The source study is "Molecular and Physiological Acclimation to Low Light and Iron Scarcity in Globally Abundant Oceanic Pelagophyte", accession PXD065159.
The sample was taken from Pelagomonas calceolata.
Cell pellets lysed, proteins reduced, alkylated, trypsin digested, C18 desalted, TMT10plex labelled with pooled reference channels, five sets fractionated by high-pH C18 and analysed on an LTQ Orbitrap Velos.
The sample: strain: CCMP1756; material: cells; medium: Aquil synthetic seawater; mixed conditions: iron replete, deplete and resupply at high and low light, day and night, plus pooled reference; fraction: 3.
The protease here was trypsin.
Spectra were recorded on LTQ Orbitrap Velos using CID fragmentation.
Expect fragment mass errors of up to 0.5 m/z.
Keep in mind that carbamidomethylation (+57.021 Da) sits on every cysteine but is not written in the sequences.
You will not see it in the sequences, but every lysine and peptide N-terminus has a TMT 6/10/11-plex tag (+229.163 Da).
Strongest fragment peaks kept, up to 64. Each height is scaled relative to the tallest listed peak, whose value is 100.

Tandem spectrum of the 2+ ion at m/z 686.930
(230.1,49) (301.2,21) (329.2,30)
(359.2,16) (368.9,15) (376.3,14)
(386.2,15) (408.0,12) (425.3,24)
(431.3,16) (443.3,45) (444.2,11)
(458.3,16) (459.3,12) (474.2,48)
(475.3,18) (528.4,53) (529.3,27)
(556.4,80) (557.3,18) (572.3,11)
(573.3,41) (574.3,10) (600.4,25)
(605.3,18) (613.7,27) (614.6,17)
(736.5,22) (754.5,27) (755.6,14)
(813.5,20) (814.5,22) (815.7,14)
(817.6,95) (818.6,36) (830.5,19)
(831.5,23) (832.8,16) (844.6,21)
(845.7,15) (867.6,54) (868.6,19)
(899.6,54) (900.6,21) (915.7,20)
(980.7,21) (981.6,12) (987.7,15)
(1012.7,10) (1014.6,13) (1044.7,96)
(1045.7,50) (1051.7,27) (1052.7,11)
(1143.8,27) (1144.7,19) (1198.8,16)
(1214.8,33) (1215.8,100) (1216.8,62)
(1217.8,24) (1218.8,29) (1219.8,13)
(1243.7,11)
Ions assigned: 1044.7 -> y10+, 817.6 -> y7+, 556.4 -> b4+, 867.6 -> b7+, 528.4 -> a4+, 1045.7 -> y10+ 13C, 443.3 -> b3+, 818.6 -> y7+ 13C, 329.2 -> b1+, 754.5 -> b6+, 1051.7 -> b9+, 425.3 -> b3-H2O+, 736.5 -> b6-H2O+, 980.7 -> b8+, 301.2 -> a1+, 868.6 -> b7+ 13C, 557.3 -> b4+ 13C, 1198.8 -> b10+, 987.7 -> y9+, 386.2 -> b2+, 755.6 -> b6+ 13C, 376.3 -> y3-NH3+, 981.6 -> b8+ 13C, 1052.7 -> b9+ 13C, 444.2 -> b3+ 13C
Matches: {"VGGLPTIIAFR": 0.99}
Modified residues: only the fixed ones | Formula: C62[13C]4H110N15[15N]O15 | Theoretical neutral mass: 1371.8441 Da | Matched intensity: 46% | Backbone bonds with an ion: 9 of 10 | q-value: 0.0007 | Protein's organism: Pelagomonas calceolata | Observed mass: 1371.845 Da